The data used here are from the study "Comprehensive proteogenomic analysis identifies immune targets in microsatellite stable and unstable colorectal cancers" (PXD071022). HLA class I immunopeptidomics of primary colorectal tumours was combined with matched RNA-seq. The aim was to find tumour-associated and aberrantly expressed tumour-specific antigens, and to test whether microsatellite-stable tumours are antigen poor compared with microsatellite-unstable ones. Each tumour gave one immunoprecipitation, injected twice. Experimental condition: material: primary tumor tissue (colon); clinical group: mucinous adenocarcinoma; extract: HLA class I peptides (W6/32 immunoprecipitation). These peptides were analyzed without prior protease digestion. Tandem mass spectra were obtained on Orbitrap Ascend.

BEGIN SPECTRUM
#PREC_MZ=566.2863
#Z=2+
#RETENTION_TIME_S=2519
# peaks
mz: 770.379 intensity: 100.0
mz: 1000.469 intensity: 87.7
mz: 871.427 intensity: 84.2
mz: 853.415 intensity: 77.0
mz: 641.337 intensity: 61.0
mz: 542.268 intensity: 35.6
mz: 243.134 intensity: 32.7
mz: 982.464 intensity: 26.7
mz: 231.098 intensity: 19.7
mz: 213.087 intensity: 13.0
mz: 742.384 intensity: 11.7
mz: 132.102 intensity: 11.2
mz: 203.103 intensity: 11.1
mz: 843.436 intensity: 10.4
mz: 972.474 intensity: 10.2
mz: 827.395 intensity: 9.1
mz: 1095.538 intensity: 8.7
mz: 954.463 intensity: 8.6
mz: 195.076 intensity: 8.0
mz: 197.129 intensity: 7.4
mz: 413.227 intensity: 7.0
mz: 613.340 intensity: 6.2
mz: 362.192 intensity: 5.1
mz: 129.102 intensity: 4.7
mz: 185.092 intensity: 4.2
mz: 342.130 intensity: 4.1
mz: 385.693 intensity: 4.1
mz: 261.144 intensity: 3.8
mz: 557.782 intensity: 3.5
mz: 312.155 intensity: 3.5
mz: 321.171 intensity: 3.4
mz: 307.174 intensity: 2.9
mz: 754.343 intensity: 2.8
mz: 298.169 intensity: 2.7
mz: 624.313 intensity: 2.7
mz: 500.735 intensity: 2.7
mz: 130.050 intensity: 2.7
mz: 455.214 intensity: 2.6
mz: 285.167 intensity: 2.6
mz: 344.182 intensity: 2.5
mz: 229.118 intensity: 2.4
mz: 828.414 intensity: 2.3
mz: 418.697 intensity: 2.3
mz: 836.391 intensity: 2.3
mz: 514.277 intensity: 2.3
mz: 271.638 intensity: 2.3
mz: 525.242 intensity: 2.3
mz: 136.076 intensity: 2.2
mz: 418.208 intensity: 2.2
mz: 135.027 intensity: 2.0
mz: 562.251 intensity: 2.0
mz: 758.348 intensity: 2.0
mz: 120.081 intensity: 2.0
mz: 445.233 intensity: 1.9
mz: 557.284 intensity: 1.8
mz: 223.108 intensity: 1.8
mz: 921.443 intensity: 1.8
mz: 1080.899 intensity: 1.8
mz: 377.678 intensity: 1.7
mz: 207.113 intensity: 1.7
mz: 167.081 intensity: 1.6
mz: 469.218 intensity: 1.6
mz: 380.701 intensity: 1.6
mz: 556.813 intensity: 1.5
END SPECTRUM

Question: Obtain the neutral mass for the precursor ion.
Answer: Multiplying (m/z − 1.00728) by 2 gives a neutral mass of 1130.558 Da.

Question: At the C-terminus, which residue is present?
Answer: Residue: leucine or isoleucine (L/I).

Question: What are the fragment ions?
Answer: y1 (132.102) | y2 (261.144) | y3 (362.192) | b2 (285.167) | b3 (413.227) | b4 (542.268) | b4²⁺ (271.638) | b5 (641.337) | b5²⁺ (321.171) | b6 (770.379) | b6²⁺ (385.693) | b7 (871.427) | b8 (1000.469) | b8²⁺ (500.735) | y2-H2O (243.134) | y3-H2O (344.182) | b4-NH3 (525.242) | b5-NH3 (624.313) | b7-H2O (853.415) | b8-H2O (982.464) | a4 (514.277) | a5 (613.340) | a6 (742.384) | a7 (843.436) | a8 (972.474) | precursor-H2O²⁺ (557.284) | int. ET-CO (203.103) | int. ET-H2O (213.087) | int. EV (229.118) | int. ET (231.098)

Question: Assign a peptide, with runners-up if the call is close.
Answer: RQQEVETEL
Match confidence: 99%
Other possibilities: none found

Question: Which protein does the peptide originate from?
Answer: U1 small nuclear ribonucleoprotein 70 kDa (SNRNP70, P08621), residues 78 to 86.

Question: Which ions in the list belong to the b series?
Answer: b2, b3, b4, b5, b6, b7 and b8.

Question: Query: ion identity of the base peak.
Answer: That's b6 at m/z 770.379, in other words the first 6 residues (RQQEVE), charge 1+.